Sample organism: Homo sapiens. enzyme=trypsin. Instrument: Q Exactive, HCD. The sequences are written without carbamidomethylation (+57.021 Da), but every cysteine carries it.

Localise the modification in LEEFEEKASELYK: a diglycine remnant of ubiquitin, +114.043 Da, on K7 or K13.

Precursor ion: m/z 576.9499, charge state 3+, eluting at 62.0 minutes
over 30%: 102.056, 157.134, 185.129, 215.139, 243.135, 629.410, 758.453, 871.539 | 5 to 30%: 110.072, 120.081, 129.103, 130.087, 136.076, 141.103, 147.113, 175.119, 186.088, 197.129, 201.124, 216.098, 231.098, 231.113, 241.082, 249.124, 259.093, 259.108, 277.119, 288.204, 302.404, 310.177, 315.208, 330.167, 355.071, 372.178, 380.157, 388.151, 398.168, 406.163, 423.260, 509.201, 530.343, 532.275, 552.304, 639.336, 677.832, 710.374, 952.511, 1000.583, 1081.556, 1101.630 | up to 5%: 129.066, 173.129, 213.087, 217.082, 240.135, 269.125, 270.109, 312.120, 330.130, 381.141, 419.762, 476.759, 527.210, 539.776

y1 at 147.113, y2 at 310.177 and y6 at 710.374 can be explained by K7 but not by K13. K7 carries the modification: LEEFEEK(+114.04)ASELYK.

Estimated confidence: 0.99
Fragment annotation:
* 102.056 = imm E
* 120.081 = imm F
* 129.103 = y1-H2O
* 130.087 = y1-NH3
* 136.076 = imm Y
* 147.113 = y1
* 215.139 = a2
* 243.135 = b2
* 310.177 = y2
* 330.167 = internal-SEL
* 372.178 = b3
* 388.151 = internal-EEF-H2O
* 406.163 = internal-EEF
* 423.260 = y3
* 476.759 = y7(2+)
* 532.275 = y8-H2O(2+)
* 552.304 = y4
* 639.336 = y5
* 710.374 = y6
* 952.511 = y7
* 1081.556 = y8